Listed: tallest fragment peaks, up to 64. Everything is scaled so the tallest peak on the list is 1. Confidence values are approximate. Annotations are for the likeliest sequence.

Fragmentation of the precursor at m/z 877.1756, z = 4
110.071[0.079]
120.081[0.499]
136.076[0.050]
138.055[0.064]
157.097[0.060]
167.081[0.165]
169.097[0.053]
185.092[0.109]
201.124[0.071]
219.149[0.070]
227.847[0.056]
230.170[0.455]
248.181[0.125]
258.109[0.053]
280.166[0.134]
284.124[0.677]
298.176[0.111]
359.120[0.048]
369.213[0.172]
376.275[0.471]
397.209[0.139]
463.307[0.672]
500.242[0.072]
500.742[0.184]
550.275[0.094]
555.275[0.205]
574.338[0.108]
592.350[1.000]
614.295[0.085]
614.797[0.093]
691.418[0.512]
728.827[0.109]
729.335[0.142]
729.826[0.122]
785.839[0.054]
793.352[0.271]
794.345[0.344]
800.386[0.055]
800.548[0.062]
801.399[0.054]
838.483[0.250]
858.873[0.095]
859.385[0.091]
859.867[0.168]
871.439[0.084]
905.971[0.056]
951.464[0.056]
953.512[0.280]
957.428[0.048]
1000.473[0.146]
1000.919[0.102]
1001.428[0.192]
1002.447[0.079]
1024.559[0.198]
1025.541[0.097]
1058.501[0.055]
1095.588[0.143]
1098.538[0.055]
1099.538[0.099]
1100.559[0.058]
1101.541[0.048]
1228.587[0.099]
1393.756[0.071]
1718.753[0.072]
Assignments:
| m/z | ion |
|---|---|
| 376.275 | y1 +K[TMT6plex] |
| 463.307 | y2 +S |
| 592.350 | y3 +E |
| 691.418 | y4 +V |
| 838.483 | y5 +F |
| 953.512 | y6 +D |
| 1024.559 | y7 +A |
| 1095.588 | y8 +A |
| 1000.473 | b6 |
| 500.742 | b6++ |
| 1099.538 | b7 +V |
| 550.275 | b7++ |
| 1228.587 | b8 +E |
| 614.797 | b8++ |
| 729.335 | b10++ +ND |
| 1000.919 | b15++ |
| 574.338 | y3-H2O |
| 157.097 | internal-PS-CO |
| 167.081 | internal-PS-H2O |
| 169.097 | internal-PA |
| 185.092 | internal-PS |
| 201.124 | internal-SL |
| 258.109 | internal-AE[Carbamidomethyl] |
| 280.166 | internal-LPS-H2O |
| 284.124 | internal-PAD |
| 298.176 | internal-LPS |
| 359.120 | internal-END |
| 369.213 | internal-PSLA |
| 397.209 | internal-PADL |
| 555.275 | internal-PSLAAD |
| 110.071 | immonium H |
| 120.081 | immonium F |
| 230.170 | cleaved tag |
| 1001.428 | b15++ 13C |
Leading candidate: [TMT6plex]-SH[Oxidation]C[Carbamidomethyl]IAE[Carbamidomethyl]VENDEMPADLPSLAADFVESK[TMT6plex]
Confidence: 40%
Could also be: n/a
Neutral mass: 3504.673 Da

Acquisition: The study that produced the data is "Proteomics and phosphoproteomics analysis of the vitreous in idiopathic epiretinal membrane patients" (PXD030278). organism=Homo sapiens. Sample conditions: material: vitreous humor. Enzyme used for proteolysis: trypsin. Spectra were recorded on Orbitrap Exploris 480 using HCD fragmentation.